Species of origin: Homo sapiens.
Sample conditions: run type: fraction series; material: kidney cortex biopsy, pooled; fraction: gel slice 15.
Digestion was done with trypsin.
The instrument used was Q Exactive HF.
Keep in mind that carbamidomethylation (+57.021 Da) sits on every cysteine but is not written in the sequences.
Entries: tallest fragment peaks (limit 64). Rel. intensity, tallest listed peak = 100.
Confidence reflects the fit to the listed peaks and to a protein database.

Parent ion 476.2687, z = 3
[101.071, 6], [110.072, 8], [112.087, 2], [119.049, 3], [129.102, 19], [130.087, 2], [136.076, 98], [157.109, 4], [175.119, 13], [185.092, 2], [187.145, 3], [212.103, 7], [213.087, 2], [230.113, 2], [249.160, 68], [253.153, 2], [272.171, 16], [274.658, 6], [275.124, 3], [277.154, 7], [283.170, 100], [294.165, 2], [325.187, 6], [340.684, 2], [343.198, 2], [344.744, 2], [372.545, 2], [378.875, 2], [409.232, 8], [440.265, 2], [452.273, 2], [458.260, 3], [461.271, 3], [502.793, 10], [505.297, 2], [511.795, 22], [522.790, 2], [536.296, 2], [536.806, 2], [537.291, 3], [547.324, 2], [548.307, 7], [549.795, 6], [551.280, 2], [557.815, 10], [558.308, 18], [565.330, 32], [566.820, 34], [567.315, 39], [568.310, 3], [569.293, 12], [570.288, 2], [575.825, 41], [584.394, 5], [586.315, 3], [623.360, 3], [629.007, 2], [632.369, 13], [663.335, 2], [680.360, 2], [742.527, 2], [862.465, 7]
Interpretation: YIQTLKDHRPR (0.98)
Modifications: none
Calculated mass: 1425.7841 Da
Precursor error: +0.1 ppm
Matched intensity: 82%
Bonds covered: 8 of 10
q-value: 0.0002
Protein match: Chitinase domain-containing protein 1 (CHID1, Q9BWS9)
Precursor neutral mass: 1425.784 Da
Fragment assignments: 101.07 (Q immonium), 110.07 (H immonium), 112.09 (R-NH3 immonium), 136.08 (Y immonium), 157.11 (y1-H2O+), 175.12 (y1+), 212.10 (internal-QT-H2O), 230.11 (internal-QT), 249.16 (a2+), 272.17 (y2+), 274.66 (y4-NH3++), 277.15 (b2+), 283.17 (y4++), 294.17 (internal-HR), 325.19 (internal-IQT-H2O), 340.68 (y5++), 343.20 (internal-IQT), 458.26 (internal-TLKD), 461.27 (y7++), 502.79 (y8-H2O++), 511.80 (y8++), 537.29 (internal-KDHR), 547.32 (y4-H2O+), 548.31 (y4-NH3+), 565.33 (y4+), 566.82 (y9-H2O++), 567.32 (y9-NH3++), 575.83 (y9++), 623.36 (y10-H2O++), 632.37 (y10++), 663.34 (y5-NH3+), 680.36 (y5+), 862.47 (b7+)